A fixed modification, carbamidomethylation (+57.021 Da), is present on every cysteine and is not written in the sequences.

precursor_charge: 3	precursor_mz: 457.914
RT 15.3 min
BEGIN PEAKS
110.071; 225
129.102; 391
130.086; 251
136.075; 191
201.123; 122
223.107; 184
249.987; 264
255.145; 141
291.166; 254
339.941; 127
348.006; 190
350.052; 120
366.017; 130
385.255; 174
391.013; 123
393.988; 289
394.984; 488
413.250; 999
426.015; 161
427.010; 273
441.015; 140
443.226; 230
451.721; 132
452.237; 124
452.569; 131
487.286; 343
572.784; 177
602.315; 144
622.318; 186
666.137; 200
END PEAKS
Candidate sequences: {"KVEIYHDPVSGK": "99%"}
Molecular formula: C62H98N16O19 | Explained intensity: 40% | Measured neutral mass: 1370.720 Da | Stretches of unproven order: E3-I4, Y5-H6, P8-V9, S10-K12
Fragment assignments:
y1-H2O	129.102
y5	487.286
y3	291.166
y1-NH3	130.086
b7^2	443.226
immonium H	110.071
immonium Y	136.075
y11^2	622.318
y10^2	572.784
y6	602.315
y8^2	451.721
prec-NH3^3+i	452.569
prec-NH3^3	452.237

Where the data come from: The proteins underwent trypsin digestion. Which instrument? Orbitrap Astral.